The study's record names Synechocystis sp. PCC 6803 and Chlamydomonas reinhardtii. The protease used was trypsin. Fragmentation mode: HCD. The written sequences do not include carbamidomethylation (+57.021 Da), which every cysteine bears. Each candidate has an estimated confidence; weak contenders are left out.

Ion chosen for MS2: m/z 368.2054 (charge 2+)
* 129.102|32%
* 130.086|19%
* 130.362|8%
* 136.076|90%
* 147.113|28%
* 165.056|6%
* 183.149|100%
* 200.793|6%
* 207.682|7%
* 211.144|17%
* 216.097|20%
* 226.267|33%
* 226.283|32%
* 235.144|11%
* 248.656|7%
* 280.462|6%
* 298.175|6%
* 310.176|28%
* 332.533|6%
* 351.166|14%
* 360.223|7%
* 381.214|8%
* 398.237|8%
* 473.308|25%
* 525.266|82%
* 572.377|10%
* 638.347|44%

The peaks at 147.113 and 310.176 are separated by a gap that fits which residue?
The two peaks differ by 163.063; this matches tyrosine (Y), residue mass 163.063.

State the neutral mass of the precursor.
Take the m/z, subtract 1.00728, multiply what remains by 2, and you get 734.396 Da.

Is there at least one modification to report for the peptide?
The answer is no.

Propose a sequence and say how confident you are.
{"PISGAYK": 0.99}

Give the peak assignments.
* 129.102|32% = y1-H2O
* 130.086|19% = y1-NH3
* 130.362|8% = n/a
* 136.076|90% = Imm-Y
* 147.113|28% = y1
* 165.056|6% = n/a
* 183.149|100% = a2
* 200.793|6% = n/a
* 207.682|7% = n/a
* 211.144|17% = b2
* 216.097|20% = int SGA
* 226.267|33% = n/a
* 226.283|32% = n/a
* 235.144|11% = n/a
* 248.656|7% = n/a
* 280.462|6% = n/a
* 298.175|6% = b3
* 310.176|28% = y2
* 332.533|6% = n/a
* 351.166|14% = n/a
* 360.223|7% = n/a
* 381.214|8% = y3
* 398.237|8% = n/a
* 473.308|25% = n/a
* 525.266|82% = y5
* 572.377|10% = n/a
* 638.347|44% = y6

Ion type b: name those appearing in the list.
b2 and b3.

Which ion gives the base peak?
Ion: a2. m/z: 183.149. Corresponds to the first 2 residues (PI), charge 1+, minus CO.

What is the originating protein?
Elongation factor Tu, chloroplastic (CHLRE_12g498600v5, A0A2K3D3E1, Chlamydomonas reinhardtii), residues 301 to 307 (not unique: other genes encoding it, 2).